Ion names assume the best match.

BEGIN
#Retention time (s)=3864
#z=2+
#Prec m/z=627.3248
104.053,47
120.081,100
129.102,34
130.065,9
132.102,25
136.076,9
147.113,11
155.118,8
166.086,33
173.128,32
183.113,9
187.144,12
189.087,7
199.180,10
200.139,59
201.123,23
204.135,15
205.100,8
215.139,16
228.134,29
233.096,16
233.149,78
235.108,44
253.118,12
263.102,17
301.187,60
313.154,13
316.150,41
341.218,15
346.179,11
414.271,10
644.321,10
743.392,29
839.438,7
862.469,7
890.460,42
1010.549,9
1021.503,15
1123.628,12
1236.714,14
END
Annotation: 132.102 y(1) +L, 233.149 y(2) +T, 414.271 b(4), 644.321 b(6) +DD, 743.392 b(7) +V, 890.460 b(8) +F, 1021.503 b(9) +M, 215.139 y(2)-H2O, 346.179 y(3)-H2O, 862.469 a(8), 104.053 immonium M, 120.081 immonium F
Likeliest peptide: KLTADDVFMTL 99%
Theoretical neutral mass: 1252.6373 Da
Precursor mass error: -1.8 ppm
Explained intensity: 41%
Cleavages seen: 6 of 10
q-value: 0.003
Measured neutral mass: 1252.635 Da
Peptide ends: one end was not made by the enzyme
Residues whose order the peaks leave open: K1-A4

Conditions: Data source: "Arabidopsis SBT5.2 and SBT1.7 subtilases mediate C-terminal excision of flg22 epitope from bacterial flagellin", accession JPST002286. Sample details: organism: Arabidopsis thaliana; strain: Columbia; material: leaf apoplastic fluid; genotype: wild type; extract: Lys-C/trypsin digest. Digest: trypsin. Instrument: Q Exactive (fragmentation by HCD).